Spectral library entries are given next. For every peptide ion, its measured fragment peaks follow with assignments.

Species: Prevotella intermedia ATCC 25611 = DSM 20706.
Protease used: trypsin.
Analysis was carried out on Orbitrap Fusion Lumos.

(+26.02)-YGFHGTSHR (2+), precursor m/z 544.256
84.081 6
86.097 27
110.072 34 immonium H
112.088 2 immonium R-NH3
120.081 3 immonium F
129.103 20
130.087 2
136.077 6 immonium Y
147.114 4
158.093 2 y1-NH3
162.093 4 a1
175.120 31 y1
199.182 2
203.119 2
219.114 9 a2
226.120 3
247.110 34 b2
257.142 2 int FH-CO
285.137 2 int FH
303.217 3
312.180 3 y2
338.187 2
338.670 3 y6-H2O++
347.675 31 y6++
394.180 4 b3
394.246 9
399.213 5 y3
403.692 3
416.301 3
421.210 4 y7++
432.202 3
449.721 3 y8++
453.724 2
462.730 13
489.247 3
500.262 8 y4
503.244 7 a4
504.782 5
513.295 9
518.287 10
518.779 11
527.222 3
527.244 3
527.293 100
527.784 3
531.240 5 b4
534.809 5
535.257 10 precursor-H2O++
536.298 9
539.272 2 y5-H2O
540.258 3 y5-NH3
557.284 56 y5
560.284 8
588.262 3 b5
642.363 3
659.390 17
689.324 5
694.344 27 y6
760.365 6
787.485 2
841.413 8 y7
898.437 3 y8
925.472 2
956.415 30
Probability correct: 90%